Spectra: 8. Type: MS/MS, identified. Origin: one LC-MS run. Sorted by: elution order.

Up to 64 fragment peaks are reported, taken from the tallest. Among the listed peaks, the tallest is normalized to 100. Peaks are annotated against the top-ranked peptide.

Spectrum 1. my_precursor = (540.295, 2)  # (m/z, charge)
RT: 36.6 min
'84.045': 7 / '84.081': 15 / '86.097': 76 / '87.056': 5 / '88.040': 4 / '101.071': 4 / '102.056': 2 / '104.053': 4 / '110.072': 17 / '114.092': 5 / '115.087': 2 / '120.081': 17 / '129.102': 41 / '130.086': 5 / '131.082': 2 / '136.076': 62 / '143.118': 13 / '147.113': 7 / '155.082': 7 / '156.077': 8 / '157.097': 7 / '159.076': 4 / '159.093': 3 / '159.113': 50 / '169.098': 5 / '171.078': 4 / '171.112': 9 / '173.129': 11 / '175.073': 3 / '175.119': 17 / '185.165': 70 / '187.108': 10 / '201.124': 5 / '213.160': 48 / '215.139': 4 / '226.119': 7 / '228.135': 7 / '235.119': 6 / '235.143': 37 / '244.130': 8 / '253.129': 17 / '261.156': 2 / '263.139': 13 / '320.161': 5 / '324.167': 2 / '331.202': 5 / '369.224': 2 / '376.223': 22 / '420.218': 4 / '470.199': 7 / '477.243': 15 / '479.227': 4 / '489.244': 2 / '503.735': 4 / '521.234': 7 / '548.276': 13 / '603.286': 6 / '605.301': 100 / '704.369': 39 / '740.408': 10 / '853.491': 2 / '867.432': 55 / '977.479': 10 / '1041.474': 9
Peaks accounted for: 175.119 -> y1 +R | 420.218 -> y4 +TSG | 477.243 -> y5 +G | 548.276 -> y6 +A | 605.301 -> y7 +G | 704.369 -> y8 +V | 867.432 -> y9 +Y | 213.160 -> b2 +LV | 376.223 -> b3 +Y | 185.165 -> a2 | 129.102 -> internal-VG-CO | 131.082 -> internal-GT-CO | 157.097 -> internal-VG | 159.076 -> internal-GT | 228.135 -> internal-VGA | 235.143 -> internal-VY-CO | 263.139 -> internal-VY | 320.161 -> internal-YVG | 86.097 -> L/I immonium | 136.076 -> Y immonium
Potential peptides:
* LVYVGAGTSGR | confident
Mods: none
Matched intensity: 65%
Neutral mass: 1078.575 Da

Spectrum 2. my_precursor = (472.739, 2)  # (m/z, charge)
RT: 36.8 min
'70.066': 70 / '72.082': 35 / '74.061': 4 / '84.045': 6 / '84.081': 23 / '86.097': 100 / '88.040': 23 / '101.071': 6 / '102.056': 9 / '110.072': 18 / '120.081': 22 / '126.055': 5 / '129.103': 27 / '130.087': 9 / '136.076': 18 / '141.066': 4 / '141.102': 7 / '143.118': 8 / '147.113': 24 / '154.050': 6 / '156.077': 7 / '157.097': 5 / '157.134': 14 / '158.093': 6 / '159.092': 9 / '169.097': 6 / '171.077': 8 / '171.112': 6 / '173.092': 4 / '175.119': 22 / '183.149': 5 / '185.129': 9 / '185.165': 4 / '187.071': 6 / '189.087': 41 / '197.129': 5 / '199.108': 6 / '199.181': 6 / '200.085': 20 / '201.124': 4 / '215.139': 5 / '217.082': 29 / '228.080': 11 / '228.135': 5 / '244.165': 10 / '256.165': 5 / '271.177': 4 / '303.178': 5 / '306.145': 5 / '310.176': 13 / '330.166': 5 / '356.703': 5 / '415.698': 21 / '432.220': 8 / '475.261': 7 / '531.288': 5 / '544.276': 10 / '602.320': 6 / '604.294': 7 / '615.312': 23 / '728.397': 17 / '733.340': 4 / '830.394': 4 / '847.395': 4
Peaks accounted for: 147.113 -> y1 +K | 310.176 -> y2 +Y | 544.276 -> y4 +AY | 615.312 -> y5 +A | 728.397 -> y6 +I | 217.082 -> b2 +SE | 330.166 -> b3 +I | 129.103 -> y1-H2O | 130.087 -> y1-NH3 | 189.087 -> a2 | 256.165 -> internal-IAA | 306.145 -> internal-AAY | 84.045 -> E-H2O immonium | 84.081 -> K-NH3 immonium | 86.097 -> L/I immonium | 102.056 -> E immonium | 136.076 -> Y immonium
Potential peptides:
* SEIAAYYK | confident
Mods: none
Matched intensity: 44%
Neutral mass: 943.463 Da

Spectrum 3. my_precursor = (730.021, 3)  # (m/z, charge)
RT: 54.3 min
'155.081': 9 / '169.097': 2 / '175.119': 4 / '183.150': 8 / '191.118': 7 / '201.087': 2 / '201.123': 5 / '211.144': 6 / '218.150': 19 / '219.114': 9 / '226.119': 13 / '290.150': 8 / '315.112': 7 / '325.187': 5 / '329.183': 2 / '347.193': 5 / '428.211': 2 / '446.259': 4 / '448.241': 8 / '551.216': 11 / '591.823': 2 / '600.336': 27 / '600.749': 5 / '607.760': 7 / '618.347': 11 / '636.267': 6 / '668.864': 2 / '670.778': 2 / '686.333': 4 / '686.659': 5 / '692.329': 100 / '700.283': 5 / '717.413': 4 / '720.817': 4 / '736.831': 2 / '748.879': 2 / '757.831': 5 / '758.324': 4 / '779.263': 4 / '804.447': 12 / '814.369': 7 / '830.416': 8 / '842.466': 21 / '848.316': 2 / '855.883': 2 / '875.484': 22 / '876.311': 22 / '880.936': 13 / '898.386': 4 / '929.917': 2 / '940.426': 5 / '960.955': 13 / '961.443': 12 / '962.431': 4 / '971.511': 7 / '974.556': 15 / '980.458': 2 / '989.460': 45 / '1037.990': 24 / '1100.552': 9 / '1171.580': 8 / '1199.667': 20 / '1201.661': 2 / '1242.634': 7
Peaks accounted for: 218.150 -> y2 +AK | 347.193 -> y3 +E | 448.241 -> y4 +T | 618.347 -> y6 +GL | 717.413 -> y7 +V | 804.447 -> y8 +S | 875.484 -> y9 +A | 974.556 -> y10 +V | 1199.667 -> y12 +PQ | 600.336 -> y12^2 | 668.864 -> y13^2 +H | 748.879 -> y14^2 +C(+57.02) | 830.416 -> y15^2 +Y | 880.936 -> y16^2 +T | 960.955 -> y17^2 +C(+57.02) | 989.460 -> y18^2 +G | 1037.990 -> y19^2 +P | 692.329 -> y19^3 | 211.144 -> b2 +IP | 607.760 -> b10^2 | 814.369 -> b15^2 | 201.123 -> y2-NH3 | 329.183 -> y3-H2O | 591.823 -> y12-NH3^2 | 980.458 -> y18-H2O^2 | 183.150 -> a2 | 155.081 -> internal-PG | 201.087 -> internal-EA | 226.119 -> internal-PQ | 315.112 -> internal-PGC(+57.02) | 325.187 -> internal-PQV
Potential peptides:
* IPGC(+57.02)TYC(+57.02)HPQVASVGLTEAK | confident
Mods: carbamidomethylation on C4 and carbamidomethylation on C7
Matched intensity: 68%
Neutral mass: 2187.041 Da

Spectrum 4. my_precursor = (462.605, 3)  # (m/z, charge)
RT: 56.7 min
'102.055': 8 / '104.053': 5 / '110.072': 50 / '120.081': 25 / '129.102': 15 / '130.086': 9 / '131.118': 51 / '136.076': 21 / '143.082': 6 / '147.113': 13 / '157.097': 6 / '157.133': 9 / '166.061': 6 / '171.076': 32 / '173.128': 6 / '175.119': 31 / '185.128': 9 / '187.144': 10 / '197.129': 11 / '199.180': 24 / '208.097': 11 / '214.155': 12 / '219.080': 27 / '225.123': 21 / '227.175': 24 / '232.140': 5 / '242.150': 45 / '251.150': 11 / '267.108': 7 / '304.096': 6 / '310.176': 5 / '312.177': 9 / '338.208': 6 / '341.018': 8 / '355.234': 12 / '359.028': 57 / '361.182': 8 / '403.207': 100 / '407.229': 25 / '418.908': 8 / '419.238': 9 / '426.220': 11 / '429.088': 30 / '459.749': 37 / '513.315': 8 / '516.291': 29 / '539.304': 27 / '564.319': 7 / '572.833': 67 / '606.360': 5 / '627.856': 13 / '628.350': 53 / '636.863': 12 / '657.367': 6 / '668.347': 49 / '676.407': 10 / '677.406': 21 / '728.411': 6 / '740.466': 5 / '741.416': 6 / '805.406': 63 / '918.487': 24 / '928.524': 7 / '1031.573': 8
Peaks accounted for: 175.119 -> y1 +R | 312.177 -> y2 +H | 426.220 -> y3 +N | 539.304 -> y4 +L | 668.347 -> y5 +E | 805.406 -> y6 +H | 403.207 -> y6^2 | 918.487 -> y7 +I | 459.749 -> y7^2 | 1031.573 -> y8 +L | 516.291 -> y8^2 | 572.833 -> y9^2 +L | 636.863 -> y10^2 +Q | 242.150 -> b2 +LQ | 355.234 -> b3 +L | 564.319 -> y9-NH3^2 | 627.856 -> y10-H2O^2 | 628.350 -> y10-NH3^2 | 225.123 -> b2-NH3 | 338.208 -> b3-NH3 | 214.155 -> a2 | 199.180 -> internal-LL-CO | 227.175 -> internal-LL | 251.150 -> internal-IH | 267.108 -> internal-HE | 102.055 -> E immonium | 110.072 -> H immonium
Potential peptides:
* LQLLIHELNHR | confident
Mods: none
Matched intensity: 60%
Neutral mass: 1384.793 Da

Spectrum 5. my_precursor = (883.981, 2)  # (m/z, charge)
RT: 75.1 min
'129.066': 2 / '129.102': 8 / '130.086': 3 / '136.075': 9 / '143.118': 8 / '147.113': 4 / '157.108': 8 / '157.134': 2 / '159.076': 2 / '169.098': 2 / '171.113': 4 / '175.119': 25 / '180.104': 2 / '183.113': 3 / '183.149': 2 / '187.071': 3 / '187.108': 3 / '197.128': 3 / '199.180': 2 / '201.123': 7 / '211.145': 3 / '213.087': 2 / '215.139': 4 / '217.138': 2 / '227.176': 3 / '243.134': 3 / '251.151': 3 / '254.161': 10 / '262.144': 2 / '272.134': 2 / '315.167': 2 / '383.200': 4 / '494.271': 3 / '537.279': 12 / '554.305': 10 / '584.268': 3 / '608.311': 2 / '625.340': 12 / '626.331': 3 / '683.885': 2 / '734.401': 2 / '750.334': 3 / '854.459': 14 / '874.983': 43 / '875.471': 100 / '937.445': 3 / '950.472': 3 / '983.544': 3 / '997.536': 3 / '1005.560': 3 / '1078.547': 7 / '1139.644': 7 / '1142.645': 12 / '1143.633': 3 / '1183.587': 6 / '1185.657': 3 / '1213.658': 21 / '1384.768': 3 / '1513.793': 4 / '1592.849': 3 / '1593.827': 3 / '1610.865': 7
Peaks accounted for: 175.119 -> y1 +R | 554.305 -> y5 | 1142.645 -> y11 | 1384.768 -> y13 +IE | 1513.793 -> y14 +E | 1610.865 -> y15 +P | 254.161 -> b2 +RP | 383.200 -> b3 +E | 625.340 -> b5 +IE | 1213.658 -> b11 | 1592.849 -> b15 | 157.108 -> y1-H2O | 272.134 -> y2-NH3 | 537.279 -> y5-NH3 | 683.885 -> y13-H2O^2 | 1593.827 -> y15-NH3 | 608.311 -> b5-NH3 | 1185.657 -> a11 | 874.983 -> parent-H2O^2 | 875.471 -> parent-NH3^2 | 159.076 -> internal-EG-CO | 169.098 -> internal-AP | 183.113 -> internal-IS-H2O | 187.071 -> internal-EG | 201.123 -> internal-IS | 215.139 -> internal-EI-CO | 243.134 -> internal-EI
Potential peptides:
* RPEIEGFISIAPPANR | fairly confident
Mods: none
Matched intensity: 70%
Neutral mass: 1765.947 Da

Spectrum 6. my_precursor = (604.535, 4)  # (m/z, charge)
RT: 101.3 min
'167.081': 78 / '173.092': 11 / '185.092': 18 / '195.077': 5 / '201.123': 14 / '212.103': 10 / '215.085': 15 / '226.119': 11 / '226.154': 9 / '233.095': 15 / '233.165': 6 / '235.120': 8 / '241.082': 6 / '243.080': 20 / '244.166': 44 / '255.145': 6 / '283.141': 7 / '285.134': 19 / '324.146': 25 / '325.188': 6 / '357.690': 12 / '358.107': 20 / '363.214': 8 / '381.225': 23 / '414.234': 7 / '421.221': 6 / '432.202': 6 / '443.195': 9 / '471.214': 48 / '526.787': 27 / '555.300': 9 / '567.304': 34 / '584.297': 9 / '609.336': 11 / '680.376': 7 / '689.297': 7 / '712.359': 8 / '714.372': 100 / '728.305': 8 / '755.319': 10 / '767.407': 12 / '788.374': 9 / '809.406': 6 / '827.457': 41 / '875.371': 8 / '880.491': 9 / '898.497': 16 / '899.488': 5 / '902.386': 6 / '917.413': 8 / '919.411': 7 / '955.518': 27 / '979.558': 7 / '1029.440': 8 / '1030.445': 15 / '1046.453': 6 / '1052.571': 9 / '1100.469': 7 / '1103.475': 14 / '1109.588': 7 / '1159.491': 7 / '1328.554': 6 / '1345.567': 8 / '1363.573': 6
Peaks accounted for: 244.166 -> y2 +PK | 381.225 -> y3 +H | 567.304 -> y4 +W | 714.372 -> y5 +F | 357.690 -> y5^2 | 827.457 -> y6 +I | 414.234 -> y6^2 | 898.497 -> y7 +A | 955.518 -> y8 +G | 1052.571 -> y9 +P | 526.787 -> y9^2 | 1109.588 -> y10 +G | 555.300 -> y10^2 | 1363.573 -> b11 | 226.154 -> y2-H2O | 363.214 -> y3-H2O | 243.080 -> b2-H2O | 358.107 -> b3-H2O | 755.319 -> b6-H2O | 902.386 -> b7-H2O | 1030.445 -> b8-H2O | 1159.491 -> b9-H2O | 233.095 -> a2 | 212.103 -> internal-GPG | 226.119 -> internal-PGA | 235.120 -> internal-HP | 283.141 -> internal-GPGA | 285.134 -> internal-FH | 324.146 -> internal-WH | 432.202 -> internal-FHF | 471.214 -> internal-FWH | 584.297 -> internal-IFWH
Potential peptides:
* EMDLFHFQEEGPGAIFWHPK | fairly confident
Mods: none
Matched intensity: 64%
Neutral mass: 2414.111 Da

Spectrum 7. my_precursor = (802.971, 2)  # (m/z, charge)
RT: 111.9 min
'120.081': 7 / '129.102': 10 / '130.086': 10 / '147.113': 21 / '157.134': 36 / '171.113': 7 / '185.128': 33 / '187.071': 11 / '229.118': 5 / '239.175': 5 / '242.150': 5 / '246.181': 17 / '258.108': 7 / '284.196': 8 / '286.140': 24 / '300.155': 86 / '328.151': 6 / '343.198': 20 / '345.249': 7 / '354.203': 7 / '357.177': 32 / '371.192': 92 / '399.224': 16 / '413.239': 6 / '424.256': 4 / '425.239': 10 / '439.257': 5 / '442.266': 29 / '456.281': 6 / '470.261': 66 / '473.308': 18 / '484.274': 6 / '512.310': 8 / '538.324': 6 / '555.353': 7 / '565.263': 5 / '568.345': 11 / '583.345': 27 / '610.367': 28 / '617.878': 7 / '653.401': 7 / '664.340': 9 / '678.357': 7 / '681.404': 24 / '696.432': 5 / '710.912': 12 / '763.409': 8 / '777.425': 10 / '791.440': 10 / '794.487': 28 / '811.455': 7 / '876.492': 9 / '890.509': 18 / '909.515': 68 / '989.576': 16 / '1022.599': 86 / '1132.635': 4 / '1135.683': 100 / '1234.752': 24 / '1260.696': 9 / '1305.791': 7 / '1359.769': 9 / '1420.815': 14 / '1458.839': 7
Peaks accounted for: 147.113 -> y1 +K | 246.181 -> y2 +V | 345.249 -> y3 +V | 473.308 -> y4 +Q | 610.367 -> y5 +H | 681.404 -> y6 +A | 794.487 -> y7 +L | 909.515 -> y8 +D | 1022.599 -> y9 +L | 1135.683 -> y10 +L | 568.345 -> y10^2 | 1234.752 -> y11 +V | 617.878 -> y11^2 | 1305.791 -> y12 +A | 653.401 -> y12^2 | 1420.815 -> y13 +D | 710.912 -> y13^2 | 185.128 -> b2 +AL | 300.155 -> b3 +D | 371.192 -> b4 +A | 470.261 -> b5 +V | 583.345 -> b6 +L | 696.432 -> b7 +L | 811.455 -> b8 +D | 1132.635 -> b11 +LAH | 1260.696 -> b12 +Q | 1359.769 -> b13 +V | 1458.839 -> b14 +V | 129.102 -> y1-H2O | 130.086 -> y1-NH3 | 456.281 -> y4-NH3 | 157.134 -> a2 | 343.198 -> a4 | 442.266 -> a5 | 555.353 -> a6 | 171.113 -> internal-AV | 187.071 -> internal-DA | 229.118 -> internal-LD | 284.196 -> internal-AVL | 286.140 -> internal-DAV | 399.224 -> internal-LDAV | 413.239 -> internal-LDLA
Potential peptides:
* ALDAVLLDLAHQVVK | confident
Mods: none
Matched intensity: 84%
Neutral mass: 1603.927 Da

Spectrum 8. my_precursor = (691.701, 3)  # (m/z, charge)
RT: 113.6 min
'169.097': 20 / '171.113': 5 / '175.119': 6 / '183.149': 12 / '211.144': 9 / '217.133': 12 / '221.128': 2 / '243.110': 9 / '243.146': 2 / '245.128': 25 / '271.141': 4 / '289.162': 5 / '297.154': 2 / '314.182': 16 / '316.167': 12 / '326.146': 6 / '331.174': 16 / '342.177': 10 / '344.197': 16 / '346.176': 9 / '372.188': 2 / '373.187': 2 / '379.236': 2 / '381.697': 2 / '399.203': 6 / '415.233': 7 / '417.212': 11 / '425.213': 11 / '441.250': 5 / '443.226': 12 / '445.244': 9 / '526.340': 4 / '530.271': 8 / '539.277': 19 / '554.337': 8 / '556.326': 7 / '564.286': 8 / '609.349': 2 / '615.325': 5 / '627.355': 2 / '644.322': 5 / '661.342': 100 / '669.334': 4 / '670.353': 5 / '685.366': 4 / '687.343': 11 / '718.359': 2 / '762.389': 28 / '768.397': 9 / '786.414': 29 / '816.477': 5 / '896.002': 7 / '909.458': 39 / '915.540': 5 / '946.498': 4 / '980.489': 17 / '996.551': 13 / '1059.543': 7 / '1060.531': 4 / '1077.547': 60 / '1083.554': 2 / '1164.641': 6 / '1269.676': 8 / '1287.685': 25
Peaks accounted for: 175.119 -> y1 +R | 289.162 -> y3 +GG | 564.286 -> y5 +FQ | 661.342 -> y6 +P | 331.174 -> y6^2 | 762.389 -> y7 +T | 381.697 -> y7^2 | 909.458 -> y8 +F | 980.489 -> y9 +A | 1077.547 -> y10 +P | 539.277 -> y10^2 | 1287.685 -> y12 +PL | 243.110 -> b4 | 342.177 -> b5 +V | 443.226 -> b6 +T | 687.343 -> b8 +PF | 786.414 -> b9 +V | 996.551 -> b11 +PL | 1164.641 -> b13 +PA | 373.187 -> y7-NH3^2 | 1059.543 -> y10-H2O | 530.271 -> y10-H2O^2 | 1269.676 -> y12-H2O | 685.366 -> y13-NH3^2 | 425.213 -> b6-H2O | 669.334 -> b8-H2O | 768.397 -> b9-H2O | 314.182 -> a5 | 415.233 -> a6 | 169.097 -> internal-PA | 183.149 -> internal-PL-CO | 211.144 -> internal-PL | 217.133 -> internal-PF-CO | 245.128 -> internal-PF | 271.141 -> internal-GGGV | 316.167 -> internal-PAF | 344.197 -> internal-PFV | 346.176 -> internal-TPF | 379.236 -> internal-PLPA | 417.212 -> internal-PAFT | 441.250 -> internal-PFVP | 445.244 -> internal-VTPF | 554.337 -> internal-PFVPL
Potential peptides:
* AGGGVTPFVPLPAFTPFQGGR | confident
Mods: none
Matched intensity: 88%
Neutral mass: 2072.081 Da

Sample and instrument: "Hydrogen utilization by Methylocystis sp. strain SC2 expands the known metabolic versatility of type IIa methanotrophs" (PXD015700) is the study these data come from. Origin (species): Methylocystis hydrogenophila. Recorded for this sample: strain: SC2; material: cells. Proteolysis: trypsin. These spectra were measured on Q Exactive.